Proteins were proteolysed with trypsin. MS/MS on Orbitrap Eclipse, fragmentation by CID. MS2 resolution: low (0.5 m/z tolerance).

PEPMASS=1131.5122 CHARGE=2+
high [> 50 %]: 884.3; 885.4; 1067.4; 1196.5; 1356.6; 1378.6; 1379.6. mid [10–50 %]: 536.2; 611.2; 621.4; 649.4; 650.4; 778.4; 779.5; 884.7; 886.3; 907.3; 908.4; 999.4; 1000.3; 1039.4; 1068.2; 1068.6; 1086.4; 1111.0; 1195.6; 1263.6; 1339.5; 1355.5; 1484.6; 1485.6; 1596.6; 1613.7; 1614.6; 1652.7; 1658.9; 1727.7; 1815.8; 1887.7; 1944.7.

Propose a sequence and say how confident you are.
* [+304.2071]-AC[+57.0215]IEEC[+57.0215]PVDC[+57.0215]IYEGSR, 99%

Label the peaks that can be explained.
m/z 536.2: b2
m/z 611.2: y5
m/z 621.4: a3
m/z 649.4: b3
m/z 778.4: b4
m/z 779.5: b4 13C
m/z 884.3: y7
m/z 907.3: b5
m/z 908.4: b5 13C
m/z 999.4: y8
m/z 1039.4: a6
m/z 1067.4: b6
m/z 1195.6: y10
m/z 1263.6: b8
m/z 1355.5: y11
m/z 1378.6: b9
m/z 1484.6: y12
m/z 1596.6: y13-NH3
m/z 1613.7: y13

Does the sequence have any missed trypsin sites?
Missed cleavages: none.

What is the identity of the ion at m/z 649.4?
Ion b3 is the peak at m/z 649.4: the first 3 residues (ACI), charge 1+.

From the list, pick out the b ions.
b2, b3, b4, b5, b6, b8 and b9.

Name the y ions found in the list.
y5, y7, y8, y10, y11, y12 and y13.